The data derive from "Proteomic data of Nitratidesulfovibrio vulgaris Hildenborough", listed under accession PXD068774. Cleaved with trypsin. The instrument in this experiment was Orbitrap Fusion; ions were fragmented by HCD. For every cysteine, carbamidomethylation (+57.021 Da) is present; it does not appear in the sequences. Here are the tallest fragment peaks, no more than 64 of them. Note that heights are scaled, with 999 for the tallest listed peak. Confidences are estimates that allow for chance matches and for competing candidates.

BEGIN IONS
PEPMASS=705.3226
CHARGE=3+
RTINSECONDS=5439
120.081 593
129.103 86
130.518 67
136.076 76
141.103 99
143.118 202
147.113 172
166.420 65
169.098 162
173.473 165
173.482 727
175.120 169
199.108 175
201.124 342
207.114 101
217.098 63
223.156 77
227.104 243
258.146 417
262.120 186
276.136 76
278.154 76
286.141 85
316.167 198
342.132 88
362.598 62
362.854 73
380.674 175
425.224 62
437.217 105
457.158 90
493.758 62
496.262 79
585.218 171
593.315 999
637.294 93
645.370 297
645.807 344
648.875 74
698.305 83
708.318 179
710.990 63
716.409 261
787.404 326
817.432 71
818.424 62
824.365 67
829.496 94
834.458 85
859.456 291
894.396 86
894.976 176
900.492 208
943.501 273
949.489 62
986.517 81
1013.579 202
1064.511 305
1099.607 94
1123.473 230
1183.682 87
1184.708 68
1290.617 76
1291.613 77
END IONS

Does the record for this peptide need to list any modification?
No, there is none to report.

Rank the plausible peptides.
1. FNADAGFTPEDDQLPAFMK - near certain

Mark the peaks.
{"593.315": "y5", "120.081": "imm(F)", "645.807": "y11++", "1064.511": "y9", "316.167": "int(PAF)", "262.120": "b2", "147.113": "y1", "585.218": "int(PEDDQ)", "637.294": "y11-NH3++", "457.158": "int(PEDD)", "342.132": "int(PED)", "129.103": "y1-H2O", "834.458": "y7", "698.305": "int(PEDDQL)", "496.262": "y4", "1291.613": "y11 M+1", "1290.617": "y11", "278.154": "y2", "276.136": "int(AGF)", "817.432": "y7-NH3", "824.365": "b8", "425.224": "y3", "949.489": "y8"}

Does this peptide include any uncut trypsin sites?
Missed cleavages: none.

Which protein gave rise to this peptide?
Aldehyde:ferredoxin oxidoreductase, tungsten-containing (aor, Q72CV4), residues 535 to 553.

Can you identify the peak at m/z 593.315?
The ion at m/z 593.315 is y5, corresponding to the last 5 residues (PAFMK), charge 1+.

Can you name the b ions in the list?
b2 and b8.